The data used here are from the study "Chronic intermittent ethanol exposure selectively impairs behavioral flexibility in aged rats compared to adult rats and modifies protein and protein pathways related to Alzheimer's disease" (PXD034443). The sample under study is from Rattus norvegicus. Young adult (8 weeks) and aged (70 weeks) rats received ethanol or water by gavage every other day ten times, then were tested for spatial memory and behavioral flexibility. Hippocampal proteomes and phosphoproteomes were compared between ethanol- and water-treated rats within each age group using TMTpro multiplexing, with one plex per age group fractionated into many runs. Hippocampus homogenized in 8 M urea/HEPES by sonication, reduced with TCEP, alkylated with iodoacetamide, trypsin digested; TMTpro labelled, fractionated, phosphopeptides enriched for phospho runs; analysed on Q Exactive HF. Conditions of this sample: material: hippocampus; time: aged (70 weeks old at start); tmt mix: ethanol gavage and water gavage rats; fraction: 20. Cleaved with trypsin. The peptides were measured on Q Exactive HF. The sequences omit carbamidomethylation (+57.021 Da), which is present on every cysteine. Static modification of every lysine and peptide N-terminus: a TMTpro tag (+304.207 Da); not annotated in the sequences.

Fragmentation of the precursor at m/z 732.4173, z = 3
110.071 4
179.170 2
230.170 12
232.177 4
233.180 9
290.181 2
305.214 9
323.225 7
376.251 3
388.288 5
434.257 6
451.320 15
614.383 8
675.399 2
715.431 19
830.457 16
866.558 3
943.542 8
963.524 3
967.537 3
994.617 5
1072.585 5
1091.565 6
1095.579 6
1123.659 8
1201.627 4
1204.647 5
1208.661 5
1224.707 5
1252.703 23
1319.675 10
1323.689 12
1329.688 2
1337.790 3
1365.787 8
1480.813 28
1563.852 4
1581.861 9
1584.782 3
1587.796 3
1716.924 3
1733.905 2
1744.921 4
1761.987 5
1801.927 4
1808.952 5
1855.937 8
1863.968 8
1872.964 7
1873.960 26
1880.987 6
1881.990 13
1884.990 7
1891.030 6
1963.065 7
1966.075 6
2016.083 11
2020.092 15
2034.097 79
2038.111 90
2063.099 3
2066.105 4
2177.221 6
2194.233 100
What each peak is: y1 451.320 | y2 614.383 | y3 715.431 | y4 830.457 | y5 943.542 | y6 1072.585 | y7 1201.627 | y8 1329.688 | y9 1761.987 | b1 434.257 | b2 866.558 | b3 994.617 | b4 1123.659 | b5 1252.703 | b6 1365.787 | b7 1480.813 | b8 1581.861 | b9 1744.921 | b8-H2O 1563.852 | a5 1224.707 | a6 1337.790 | a9 1716.924 | whole tag 305.214
Shortlist:
  EKQEEIDTYK - 0.99
Explained intensity: 28% | Backbone bonds with an ion: 9 of 9 | Protein match: ELKS/Rab6-interacting/CAST family member 1 (Erc1, Q811U3) | Position in protein: 614-623 | Organism: Rattus norvegicus | Observed mass: 2194.230 Da | Residues whose order the peaks leave open: none